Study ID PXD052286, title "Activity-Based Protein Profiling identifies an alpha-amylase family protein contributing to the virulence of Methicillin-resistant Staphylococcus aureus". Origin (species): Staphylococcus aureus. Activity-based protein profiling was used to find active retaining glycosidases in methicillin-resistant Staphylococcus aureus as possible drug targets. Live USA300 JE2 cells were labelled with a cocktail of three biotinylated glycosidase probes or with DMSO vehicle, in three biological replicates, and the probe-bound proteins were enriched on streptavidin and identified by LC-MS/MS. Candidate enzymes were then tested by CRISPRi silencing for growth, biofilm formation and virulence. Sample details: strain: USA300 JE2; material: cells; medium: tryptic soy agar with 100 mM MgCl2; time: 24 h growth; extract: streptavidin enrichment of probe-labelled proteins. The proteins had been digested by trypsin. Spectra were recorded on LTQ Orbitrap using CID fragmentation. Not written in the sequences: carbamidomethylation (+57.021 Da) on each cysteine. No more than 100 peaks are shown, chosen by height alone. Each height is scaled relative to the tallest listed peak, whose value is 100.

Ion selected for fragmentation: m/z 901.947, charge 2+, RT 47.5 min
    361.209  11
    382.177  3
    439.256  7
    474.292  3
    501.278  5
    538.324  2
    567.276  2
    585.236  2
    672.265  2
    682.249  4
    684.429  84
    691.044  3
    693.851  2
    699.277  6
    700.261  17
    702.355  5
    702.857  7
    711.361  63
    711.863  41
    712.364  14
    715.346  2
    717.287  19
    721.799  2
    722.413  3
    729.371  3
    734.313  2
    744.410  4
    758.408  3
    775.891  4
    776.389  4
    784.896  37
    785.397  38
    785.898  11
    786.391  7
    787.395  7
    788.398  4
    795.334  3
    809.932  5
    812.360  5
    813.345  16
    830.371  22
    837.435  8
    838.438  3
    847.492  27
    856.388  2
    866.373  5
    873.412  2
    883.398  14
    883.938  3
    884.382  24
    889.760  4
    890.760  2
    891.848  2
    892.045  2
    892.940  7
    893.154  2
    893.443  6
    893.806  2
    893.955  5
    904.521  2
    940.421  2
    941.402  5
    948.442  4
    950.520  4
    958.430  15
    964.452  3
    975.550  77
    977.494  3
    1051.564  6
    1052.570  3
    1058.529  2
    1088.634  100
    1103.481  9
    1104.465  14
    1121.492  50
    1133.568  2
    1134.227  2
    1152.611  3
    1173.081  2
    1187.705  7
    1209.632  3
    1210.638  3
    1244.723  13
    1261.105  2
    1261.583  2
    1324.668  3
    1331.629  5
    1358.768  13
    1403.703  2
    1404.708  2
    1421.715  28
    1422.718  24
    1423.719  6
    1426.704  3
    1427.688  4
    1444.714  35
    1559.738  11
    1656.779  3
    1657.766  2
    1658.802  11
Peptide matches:
#1 SFFPDGTTIDLYEGIK | confident
Chemical formula: C84H123N17O27
Calculated mass: 1801.8774 Da
Explained intensity: 32%
Source protein: 4,4'-diaponeurosporene oxygenase (crtP, Q99R73)
Position in protein: 90-105
Order not shown by the fragments: S1-F2, L11-I15
Peak labels: {"382.177": "b3", "702.355": "y13-H2O^2", "702.857": "y13-H2O^2 iso1", "711.361": "y13^2", "711.863": "y13^2 iso1", "712.364": "y13^2 iso2", "722.413": "y6", "734.313": "b7-H2O", "775.891": "y14-H2O^2", "776.389": "y14-H2O^2 iso1", "784.896": "y14^2", "785.397": "y14^2 iso1", "785.898": "y14^2 iso2", "837.435": "y7", "838.438": "y7 iso1", "892.940": "p-H2O^2", "893.443": "p-H2O^2 iso1", "948.442": "b9-H2O", "950.520": "y8", "1051.564": "y9", "1052.570": "y9 iso1", "1152.611": "y10", "1209.632": "y11", "1210.638": "y11 iso1", "1324.668": "y12", "1403.703": "y13-H2O", "1404.708": "y13-H2O iso1", "1421.715": "y13", "1422.718": "y13 iso1", "1423.719": "y13 iso2", "1656.779": "b15"}